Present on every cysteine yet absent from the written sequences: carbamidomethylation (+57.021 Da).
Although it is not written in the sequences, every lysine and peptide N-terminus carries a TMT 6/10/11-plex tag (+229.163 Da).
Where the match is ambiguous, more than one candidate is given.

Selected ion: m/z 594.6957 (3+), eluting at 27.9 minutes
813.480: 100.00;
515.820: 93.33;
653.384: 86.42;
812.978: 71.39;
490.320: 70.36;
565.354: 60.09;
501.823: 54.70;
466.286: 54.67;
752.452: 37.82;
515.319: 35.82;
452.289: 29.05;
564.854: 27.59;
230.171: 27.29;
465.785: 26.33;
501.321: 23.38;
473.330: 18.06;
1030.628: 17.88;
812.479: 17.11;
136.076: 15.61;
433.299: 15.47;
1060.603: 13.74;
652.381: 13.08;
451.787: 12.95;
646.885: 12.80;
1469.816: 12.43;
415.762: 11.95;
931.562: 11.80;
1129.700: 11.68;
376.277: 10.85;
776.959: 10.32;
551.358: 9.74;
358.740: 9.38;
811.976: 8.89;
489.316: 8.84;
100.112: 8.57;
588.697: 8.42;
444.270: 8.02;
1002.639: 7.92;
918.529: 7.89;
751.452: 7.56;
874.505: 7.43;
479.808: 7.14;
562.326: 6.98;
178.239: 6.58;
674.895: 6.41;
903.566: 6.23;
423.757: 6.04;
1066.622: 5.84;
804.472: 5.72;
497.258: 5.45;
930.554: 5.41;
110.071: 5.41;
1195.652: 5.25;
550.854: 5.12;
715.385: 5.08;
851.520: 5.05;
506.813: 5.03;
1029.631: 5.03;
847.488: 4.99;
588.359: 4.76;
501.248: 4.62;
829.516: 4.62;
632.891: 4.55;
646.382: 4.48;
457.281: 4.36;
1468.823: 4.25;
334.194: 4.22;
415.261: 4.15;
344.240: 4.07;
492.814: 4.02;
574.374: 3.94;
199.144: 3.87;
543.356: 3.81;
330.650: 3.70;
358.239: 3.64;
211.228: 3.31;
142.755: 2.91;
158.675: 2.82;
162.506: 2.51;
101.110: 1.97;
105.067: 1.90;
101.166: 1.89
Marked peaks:
  376.28 y1
  433.30 y2
  490.32 y3
  653.38 y4
  752.45 y5
  851.52 y6
  1066.62 y9
  1195.65 y10
  358.74 b2^2
  415.76 b4^2
  931.56 b5
  466.29 b5^2
  1030.63 b6
  515.82 b6^2
  1129.70 b7
  565.35 b7^2
  646.89 b8^2
  457.28 b5-H2O^2
  506.81 b6-H2O^2
  903.57 a5
  1002.64 a6
  588.70 precursor-H2O^3
  199.14 internal VV
  136.08 imm Y
  230.17 whole tag
Candidate: KEGGTVVYGGK - 0.99
Calculated monoisotopic mass: 1781.0656 Da
Intensity explained: 47%
Bond coverage: 9 of 10
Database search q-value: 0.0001
From protein: aldehyde dehydrogenase (NAD(+)) (ALDH7A1, A0ABI7ZYH5)
Location: 465-475
Organism: Felis catus
Measured neutral mass: 1781.065 Da

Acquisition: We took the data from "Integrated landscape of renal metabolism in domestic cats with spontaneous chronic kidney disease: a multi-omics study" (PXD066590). Sampled organism(s): Felis catus. Experimental condition: material: kidney medulla. Digested with trypsin. The spectra were recorded on Orbitrap Fusion Lumos.